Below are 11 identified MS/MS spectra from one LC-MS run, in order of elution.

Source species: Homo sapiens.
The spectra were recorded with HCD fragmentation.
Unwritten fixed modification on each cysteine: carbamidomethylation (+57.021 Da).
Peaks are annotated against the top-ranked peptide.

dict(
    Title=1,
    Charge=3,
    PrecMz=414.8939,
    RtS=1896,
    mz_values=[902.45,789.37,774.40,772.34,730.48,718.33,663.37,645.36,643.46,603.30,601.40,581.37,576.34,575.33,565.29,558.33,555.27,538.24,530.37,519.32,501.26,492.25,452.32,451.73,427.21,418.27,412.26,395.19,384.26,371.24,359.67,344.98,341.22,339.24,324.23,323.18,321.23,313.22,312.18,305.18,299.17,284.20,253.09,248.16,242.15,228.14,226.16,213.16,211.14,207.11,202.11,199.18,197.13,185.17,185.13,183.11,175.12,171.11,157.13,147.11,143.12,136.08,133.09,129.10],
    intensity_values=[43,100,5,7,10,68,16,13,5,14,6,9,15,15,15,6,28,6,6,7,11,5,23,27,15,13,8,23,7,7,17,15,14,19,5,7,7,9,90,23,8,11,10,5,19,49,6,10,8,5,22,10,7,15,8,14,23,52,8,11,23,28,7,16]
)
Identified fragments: Imm-Y at 136.08, a2 at 143.12, LA-CO internal at 157.13, b2 at 171.11, y1 at 175.12, LA internal at 185.13, VL-CO internal at 185.17, VL internal at 213.16, GAV internal at 228.14, b3 at 242.15, DH internal at 253.09, AVL internal at 284.20, y2 at 312.18, a4 at 313.22, b4 at 341.22, y5^2+ at 359.67, y6^2+ at 395.19, y3 at 427.21, y7^2+ at 451.73, y8^2+ at 501.26, y4-NH3 at 538.24, y4 at 555.27, y10^2+ at 565.29, y5 at 718.33, y6-NH3 at 772.34, y6 at 789.37, y7 at 902.45
Top hit: LGAVLAYQDHR
Assignment confidence: firm
Elemental formula: C55H87N17O16; Calculated mass: 1241.6517 Da; Mass error: +6.6 ppm; From protein: Sulfite oxidase, mitochondrial (SUOX, P51687); Taxon: Homo sapiens; Observed mass: 1241.660 Da; Residues whose order the peaks leave open: none

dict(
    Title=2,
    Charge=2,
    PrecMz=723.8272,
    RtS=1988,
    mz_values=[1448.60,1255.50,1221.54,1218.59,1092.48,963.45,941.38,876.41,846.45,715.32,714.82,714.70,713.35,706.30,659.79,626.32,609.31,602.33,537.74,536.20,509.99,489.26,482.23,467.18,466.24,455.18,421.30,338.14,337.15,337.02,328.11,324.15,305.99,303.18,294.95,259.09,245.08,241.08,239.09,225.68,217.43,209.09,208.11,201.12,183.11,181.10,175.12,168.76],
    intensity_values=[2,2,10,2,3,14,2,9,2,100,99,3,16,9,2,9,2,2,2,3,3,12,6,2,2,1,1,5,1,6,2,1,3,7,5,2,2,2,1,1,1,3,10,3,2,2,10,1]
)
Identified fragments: y1 at 175.12, b2-H2O at 208.11, b2-NH3 at 209.09, EE-H2O internal at 241.08, EE internal at 259.09, y2 at 303.18, b3-H2O at 337.15, b3-NH3 at 338.14, b4-NH3 at 467.18, y7^2+ at 482.23, y3 at 489.26, y8-H2O^2+ at 537.74, y4 at 626.32, y10^2+ at 659.79, y5 at 713.35, p-H2O^2+ at 714.82, p-NH3^2+ at 715.32, y6 at 876.41, b8-NH3 at 941.38, y7 at 963.45, y8 at 1092.48, y9 at 1221.54, b10-NH3 at 1255.50
Top hit: QPEESYSHWQR
Assignment confidence: firm
Elemental formula: C63H87N19O21; Calculated mass: 1445.6324 Da; Mass error: +5.2 ppm; From protein: Sulfite oxidase, mitochondrial (SUOX, P51687); Taxon: Homo sapiens; Observed mass: 1445.640 Da; Residues whose order the peaks leave open: none

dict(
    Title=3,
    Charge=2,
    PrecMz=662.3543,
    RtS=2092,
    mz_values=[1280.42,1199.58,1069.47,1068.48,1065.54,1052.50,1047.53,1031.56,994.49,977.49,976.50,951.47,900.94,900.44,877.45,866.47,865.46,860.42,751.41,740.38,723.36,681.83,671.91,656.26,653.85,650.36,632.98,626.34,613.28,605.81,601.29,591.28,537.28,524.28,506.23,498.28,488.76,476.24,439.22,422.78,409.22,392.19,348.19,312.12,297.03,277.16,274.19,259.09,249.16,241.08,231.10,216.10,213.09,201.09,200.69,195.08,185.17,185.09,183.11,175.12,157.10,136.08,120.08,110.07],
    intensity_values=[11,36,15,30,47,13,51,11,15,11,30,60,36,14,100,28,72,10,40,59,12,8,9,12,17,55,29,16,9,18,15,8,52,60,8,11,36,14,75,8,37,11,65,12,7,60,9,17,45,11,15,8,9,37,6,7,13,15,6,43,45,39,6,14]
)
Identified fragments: Imm-H at 110.07, Imm-Y at 136.08, y1 at 175.12, QS internal at 216.10, a2 at 249.16, y2 at 274.19, b2 at 277.16, b3 at 348.19, y7^2+ at 439.22, y8^2+ at 488.76, y4 at 498.28, y9^2+ at 524.28, y10^2+ at 605.81, y5 at 626.34, p-NH3^2+ at 653.85, y6-NH3 at 723.36, y6 at 740.38, y7-NH3 at 860.42, y7 at 877.45
Top hit: LYAVHNQSHVR
Assignment confidence: firm
Elemental formula: C58H90N20O16; Calculated mass: 1322.6844 Da; Mass error: +7.3 ppm; From protein: Sulfite oxidase, mitochondrial (SUOX, P51687); Taxon: Homo sapiens; Observed mass: 1322.694 Da; Residues whose order the peaks leave open: S8-H9

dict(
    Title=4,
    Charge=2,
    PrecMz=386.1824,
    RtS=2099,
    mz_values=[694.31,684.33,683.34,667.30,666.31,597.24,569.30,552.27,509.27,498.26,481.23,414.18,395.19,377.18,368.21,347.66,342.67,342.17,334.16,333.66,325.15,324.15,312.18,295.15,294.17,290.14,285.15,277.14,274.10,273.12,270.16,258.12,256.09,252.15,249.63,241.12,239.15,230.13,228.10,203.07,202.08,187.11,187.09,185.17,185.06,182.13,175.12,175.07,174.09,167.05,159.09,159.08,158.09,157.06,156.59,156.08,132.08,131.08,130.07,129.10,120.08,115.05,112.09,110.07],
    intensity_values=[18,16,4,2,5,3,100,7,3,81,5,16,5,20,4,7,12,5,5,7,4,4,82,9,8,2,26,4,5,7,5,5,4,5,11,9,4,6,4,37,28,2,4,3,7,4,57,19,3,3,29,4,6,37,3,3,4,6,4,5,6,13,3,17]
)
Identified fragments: Imm-H at 110.07, Imm-R-NH3 at 112.09, y1-NH3 at 158.09, Imm-W at 159.09, a2 at 175.07, y1 at 175.12, b2-H2O at 185.06, b2 at 203.07, AW-CO internal at 230.13, b3-H2O at 256.09, AW internal at 258.12, b3 at 274.10, y4^2+ at 285.15, y2-H2O at 294.17, y2-NH3 at 295.15, y2 at 312.18, WH internal at 324.15, y5^2+ at 342.67, p-H2O^2+ at 377.18, AWH internal at 395.19, y3-NH3 at 481.23, y3 at 498.26, y4-NH3 at 552.27, y4 at 569.30, y5-NH3 at 667.30, y5 at 684.33
Top hit: SN(deam)AWHR
Assignment confidence: firm
Elemental formula: C33H46N12O10; Calculated mass: 770.3460 Da; Mass error: +5.5 ppm; From protein: Sulfite oxidase, mitochondrial (SUOX, P51687); Taxon: Homo sapiens; Observed mass: 770.350 Da; Residues whose order the peaks leave open: none

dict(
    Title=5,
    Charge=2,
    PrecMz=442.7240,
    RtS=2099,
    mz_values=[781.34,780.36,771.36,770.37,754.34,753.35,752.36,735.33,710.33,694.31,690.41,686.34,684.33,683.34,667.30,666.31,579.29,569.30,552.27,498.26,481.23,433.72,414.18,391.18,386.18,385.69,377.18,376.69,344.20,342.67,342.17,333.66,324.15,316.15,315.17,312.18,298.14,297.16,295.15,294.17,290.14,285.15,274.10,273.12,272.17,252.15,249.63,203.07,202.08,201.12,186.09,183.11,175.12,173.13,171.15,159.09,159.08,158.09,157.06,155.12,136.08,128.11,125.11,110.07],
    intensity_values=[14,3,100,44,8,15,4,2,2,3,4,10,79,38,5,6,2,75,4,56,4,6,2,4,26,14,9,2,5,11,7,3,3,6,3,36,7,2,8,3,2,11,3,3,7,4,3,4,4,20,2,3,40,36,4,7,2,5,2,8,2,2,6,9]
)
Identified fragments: Imm-H at 110.07, y1-NH3 at 158.09, Imm-W at 159.09, a2 at 173.13, y1 at 175.12, b2-H2O at 183.11, b2 at 201.12, SN(deam) internal at 203.07, SN(deam)A internal at 274.10, y4^2+ at 285.15, y2-H2O at 294.17, y2-NH3 at 295.15, b3-H2O at 298.14, y2 at 312.18, b3 at 316.15, WH internal at 324.15, y5^2+ at 342.67, y6-H2O^2+ at 377.18, y6^2+ at 386.18, p-H2O^2+ at 433.72, y3-NH3 at 481.23, y3 at 498.26, y4-NH3 at 552.27, y4 at 569.30, y5-NH3 at 667.30, y5 at 684.33, b6 at 710.33, y6-H2O at 753.35, y6 at 771.36
Top hit: LSN(deam)AWHR
Assignment confidence: firm
Elemental formula: C39H57N13O11; Calculated mass: 883.4301 Da; Mass error: +3.8 ppm; From protein: Sulfite oxidase, mitochondrial (SUOX, P51687); Taxon: Homo sapiens; Observed mass: 883.433 Da; Residues whose order the peaks leave open: none

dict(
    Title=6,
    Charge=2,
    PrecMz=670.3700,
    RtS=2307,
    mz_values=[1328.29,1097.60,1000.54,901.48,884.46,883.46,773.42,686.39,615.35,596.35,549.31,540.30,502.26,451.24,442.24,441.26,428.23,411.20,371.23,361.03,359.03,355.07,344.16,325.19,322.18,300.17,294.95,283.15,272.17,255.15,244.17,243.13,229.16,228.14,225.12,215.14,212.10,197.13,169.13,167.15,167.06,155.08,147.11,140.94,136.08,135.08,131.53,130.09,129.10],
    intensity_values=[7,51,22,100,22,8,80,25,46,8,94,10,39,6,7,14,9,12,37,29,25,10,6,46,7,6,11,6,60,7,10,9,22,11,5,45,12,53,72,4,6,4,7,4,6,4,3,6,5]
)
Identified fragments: PV-CO internal at 169.13, PV internal at 197.13, a2 at 215.14, b2-H2O at 225.12, VQ internal at 228.14, b2 at 243.13, y2-NH3 at 255.15, y2 at 272.17, b3-H2O at 322.18, PVQ internal at 325.19, y8-H2O^2+ at 442.24, y8^2+ at 451.24, y4 at 502.26, y10-H2O^2+ at 540.30, y10^2+ at 549.31, PVQSAI internal at 596.35, y5 at 615.35, y6 at 686.39, y7 at 773.42, y8-H2O at 883.46, y8-NH3 at 884.46, y8 at 901.48, y9 at 1000.54, y10 at 1097.60
Top hit: ELPVQSAITEPR
Assignment confidence: firm
Elemental formula: C58H98N16O20; Calculated mass: 1338.7143 Da; Mass error: +8.3 ppm; From protein: Sulfite oxidase, mitochondrial (SUOX, P51687); Taxon: Homo sapiens; Observed mass: 1338.725 Da; Residues whose order the peaks leave open: E1-L2, T9-E10, P11-R12

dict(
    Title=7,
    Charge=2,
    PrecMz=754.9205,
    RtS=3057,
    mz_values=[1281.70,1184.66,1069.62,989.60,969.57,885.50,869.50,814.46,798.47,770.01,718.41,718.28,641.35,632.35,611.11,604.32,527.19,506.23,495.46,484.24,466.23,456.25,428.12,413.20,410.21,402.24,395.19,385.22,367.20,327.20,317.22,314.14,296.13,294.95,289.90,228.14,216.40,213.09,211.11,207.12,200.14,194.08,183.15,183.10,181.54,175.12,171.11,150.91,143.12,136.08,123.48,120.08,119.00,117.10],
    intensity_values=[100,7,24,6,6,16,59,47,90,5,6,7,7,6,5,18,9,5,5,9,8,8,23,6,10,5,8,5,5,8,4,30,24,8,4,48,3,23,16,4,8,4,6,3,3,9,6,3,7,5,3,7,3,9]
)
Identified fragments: VA-CO internal at 143.12, VA internal at 171.11, y1 at 175.12, a2 at 200.14, b2-NH3 at 211.11, PD internal at 213.09, b2 at 228.14, PDT-H2O internal at 296.13, PDT internal at 314.14, y3-NH3 at 385.22, y3 at 402.24, PDTV internal at 413.20, PDTVA internal at 484.24, y11-H2O^2+ at 632.35, y11^2+ at 641.35, y6 at 798.47, y7 at 869.50, y9 at 1069.62, y10 at 1184.66, y11 at 1281.70
Top hit: VQPDTVAPIWNLR
Assignment confidence: firm
Elemental formula: C69H109N19O19; Calculated mass: 1507.8147 Da; Mass error: +7.8 ppm; From protein: Sulfite oxidase, mitochondrial (SUOX, P51687); Taxon: Homo sapiens; Observed mass: 1507.826 Da; Residues whose order the peaks leave open: V1-Q2, T5-V6, P8-W10, N11-L12

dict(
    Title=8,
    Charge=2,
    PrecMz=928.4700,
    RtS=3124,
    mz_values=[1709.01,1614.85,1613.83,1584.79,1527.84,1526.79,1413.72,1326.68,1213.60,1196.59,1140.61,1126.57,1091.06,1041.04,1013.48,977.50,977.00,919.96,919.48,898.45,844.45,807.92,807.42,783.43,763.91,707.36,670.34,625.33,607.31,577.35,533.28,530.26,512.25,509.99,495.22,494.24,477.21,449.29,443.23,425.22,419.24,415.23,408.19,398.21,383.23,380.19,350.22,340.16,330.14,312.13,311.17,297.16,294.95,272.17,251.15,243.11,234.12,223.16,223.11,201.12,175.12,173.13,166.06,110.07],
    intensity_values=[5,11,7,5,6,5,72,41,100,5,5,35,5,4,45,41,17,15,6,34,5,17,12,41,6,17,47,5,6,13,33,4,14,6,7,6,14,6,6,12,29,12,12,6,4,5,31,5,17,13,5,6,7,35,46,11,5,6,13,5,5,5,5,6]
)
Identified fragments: Imm-H at 110.07, SL-CO internal at 173.13, y1 at 175.12, SL internal at 201.12, LH-CO internal at 223.16, b3 at 243.11, LH internal at 251.15, y2 at 272.17, b4-H2O at 312.13, b4 at 330.14, a5 at 415.23, y3 at 419.24, b5-H2O at 425.22, b5 at 443.23, b6-H2O at 512.25, b6 at 530.26, y4 at 533.28, y10^2+ at 607.31, b7-H2O at 625.33, y5 at 670.34, y12^2+ at 707.36, y13^2+ at 763.91, y6 at 783.43, y14^2+ at 807.42, y14^2+ isotope at 807.92, y7 at 898.45, p-H2O^2+ at 919.48, p-NH3^2+ at 919.96, y8 at 1013.48, y9 at 1126.57, y10 at 1213.60, y11 at 1326.68, y12 at 1413.72, y13 at 1526.79, b15 at 1584.79, y14 at 1613.83, y14 isotope at 1614.85
Top hit: GGQSLSLSLDDLHNFPR
Assignment confidence: firm
Elemental formula: C80H126N24O27; Calculated mass: 1854.9224 Da; Mass error: +1.6 ppm; From protein: Sulfite oxidase, mitochondrial (SUOX, P51687); Taxon: Homo sapiens; Observed mass: 1854.925 Da; Residues whose order the peaks leave open: G1-Q3

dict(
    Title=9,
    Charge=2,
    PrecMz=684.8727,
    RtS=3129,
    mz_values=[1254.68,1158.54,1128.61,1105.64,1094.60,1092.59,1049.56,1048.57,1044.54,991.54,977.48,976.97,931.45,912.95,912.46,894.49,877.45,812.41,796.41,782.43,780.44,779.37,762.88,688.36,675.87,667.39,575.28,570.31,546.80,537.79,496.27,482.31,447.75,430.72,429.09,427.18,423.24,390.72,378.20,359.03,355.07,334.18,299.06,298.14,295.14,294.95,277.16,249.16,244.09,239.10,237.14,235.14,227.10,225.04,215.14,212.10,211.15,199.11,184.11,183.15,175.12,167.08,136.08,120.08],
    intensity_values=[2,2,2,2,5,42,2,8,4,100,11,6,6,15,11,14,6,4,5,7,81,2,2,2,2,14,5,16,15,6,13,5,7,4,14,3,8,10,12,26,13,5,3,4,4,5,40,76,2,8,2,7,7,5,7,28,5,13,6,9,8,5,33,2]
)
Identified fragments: Imm-F at 120.08, Imm-Y at 136.08, y1 at 175.12, PI-CO internal at 183.15, PN-CO internal at 184.11, TP internal at 199.11, PI internal at 211.15, PN internal at 212.10, IT internal at 215.14, a2 at 249.16, b2 at 277.16, b3 at 378.20, y6^2+ at 390.72, y3 at 423.24, y7^2+ at 447.75, y8^2+ at 496.27, y9-H2O^2+ at 537.79, y9^2+ at 546.80, y4 at 570.31, p-H2O^2+ at 675.87, y6 at 780.44, y7 at 894.49, y8 at 991.54, y9 at 1092.59
Top hit: YITPNPIFFTR
Assignment confidence: firm
Elemental formula: C67H97N15O16; Calculated mass: 1367.7238 Da; Mass error: +5.2 ppm; From protein: Sulfite oxidase, mitochondrial (SUOX, P51687); Taxon: Homo sapiens; Observed mass: 1367.731 Da; Residues whose order the peaks leave open: Y1-I2, P6-I7, F9-T10

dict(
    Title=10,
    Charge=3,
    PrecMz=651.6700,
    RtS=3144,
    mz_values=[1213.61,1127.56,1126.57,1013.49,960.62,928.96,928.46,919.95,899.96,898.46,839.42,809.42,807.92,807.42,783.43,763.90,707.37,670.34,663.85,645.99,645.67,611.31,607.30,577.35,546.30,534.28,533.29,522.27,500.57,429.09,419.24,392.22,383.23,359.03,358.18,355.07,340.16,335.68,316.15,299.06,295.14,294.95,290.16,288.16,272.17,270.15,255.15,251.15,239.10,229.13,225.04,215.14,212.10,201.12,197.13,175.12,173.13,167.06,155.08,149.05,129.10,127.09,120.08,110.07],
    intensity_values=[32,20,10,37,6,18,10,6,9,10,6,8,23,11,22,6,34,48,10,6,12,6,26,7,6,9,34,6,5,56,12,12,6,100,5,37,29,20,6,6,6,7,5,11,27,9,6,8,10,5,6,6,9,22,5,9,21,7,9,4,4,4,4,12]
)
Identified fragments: Imm-H at 110.07, Imm-F at 120.08, a2 at 127.09, b2 at 155.08, SL-CO internal at 173.13, y1 at 175.12, SL internal at 201.12, b3 at 212.10, LH internal at 251.15, y2-NH3 at 255.15, SLS-H2O internal at 270.15, y2 at 272.17, SLS internal at 288.16, SLD internal at 316.15, y5^2+ at 335.68, b4 at 340.16, y6^2+ at 392.22, y3 at 419.24, b6-H2O at 522.27, y4 at 533.29, y10^2+ at 607.30, p-H2O^3+ at 645.67, p-NH3^3+ at 645.99, y11^2+ at 663.85, y5 at 670.34, y12^2+ at 707.37, y13^2+ at 763.90, y6 at 783.43, y14^2+ at 807.42, b9-H2O at 809.42, y7 at 898.46, y16^2+ at 899.96, y17-NH3^2+ at 919.95, y17^2+ at 928.46, y17^2+ isotope at 928.96, y8 at 1013.49, y9 at 1126.57, y10 at 1213.61
Top hit: PGGQSLSLSLDDLHNFPR
Assignment confidence: firm
Elemental formula: C85H133N25O28; Calculated mass: 1951.9752 Da; Mass error: +6.6 ppm; From protein: Sulfite oxidase, mitochondrial (SUOX, P51687); Taxon: Homo sapiens; Observed mass: 1951.988 Da; Residues whose order the peaks leave open: none

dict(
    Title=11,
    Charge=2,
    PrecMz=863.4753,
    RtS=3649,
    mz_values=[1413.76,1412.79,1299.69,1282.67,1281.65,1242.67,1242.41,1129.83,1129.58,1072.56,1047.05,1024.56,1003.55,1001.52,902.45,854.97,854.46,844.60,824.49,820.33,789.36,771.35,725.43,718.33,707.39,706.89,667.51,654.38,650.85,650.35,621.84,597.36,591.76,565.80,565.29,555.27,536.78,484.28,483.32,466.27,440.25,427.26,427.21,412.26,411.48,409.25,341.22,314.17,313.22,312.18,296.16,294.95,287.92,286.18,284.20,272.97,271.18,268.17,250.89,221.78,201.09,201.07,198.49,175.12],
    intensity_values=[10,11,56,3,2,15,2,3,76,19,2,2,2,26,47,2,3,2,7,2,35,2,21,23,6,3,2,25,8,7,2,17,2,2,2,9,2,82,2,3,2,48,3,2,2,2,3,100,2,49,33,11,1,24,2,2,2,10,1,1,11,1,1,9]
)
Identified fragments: y1 at 175.12, b2 at 201.09, LLG internal at 284.20, a3 at 286.18, b3-H2O at 296.16, y2 at 312.18, b3 at 314.17, LGLG internal at 341.22, b4-H2O at 409.25, y3 at 427.21, b4 at 427.26, b5-H2O at 466.27, b5 at 484.28, y9^2+ at 536.78, y4 at 555.27, y10^2+ at 565.29, y10^2+ isotope at 565.80, b6 at 597.36, y11^2+ at 621.84, y12^2+ at 650.35, y12^2+ isotope at 650.85, b7 at 654.38, y13^2+ at 706.89, y5 at 718.33, b8 at 725.43, y6 at 789.36, b9 at 824.49, p-H2O^2+ at 854.46, y7 at 902.45, y8 at 1001.52, y9 at 1072.56, y10 at 1129.58, y11 at 1242.67, y12 at 1299.69
Top hit: (ac)-GTLLGLGAVLAYQDHR
Assignment confidence: firm
Elemental formula: C77H124N22O23; Calculated mass: 1724.9210 Da; Mass error: +8.7 ppm; From protein: Sulfite oxidase, mitochondrial (SUOX, P51687); Taxon: Homo sapiens; Observed mass: 1724.936 Da; Residues whose order the peaks leave open: G1-T2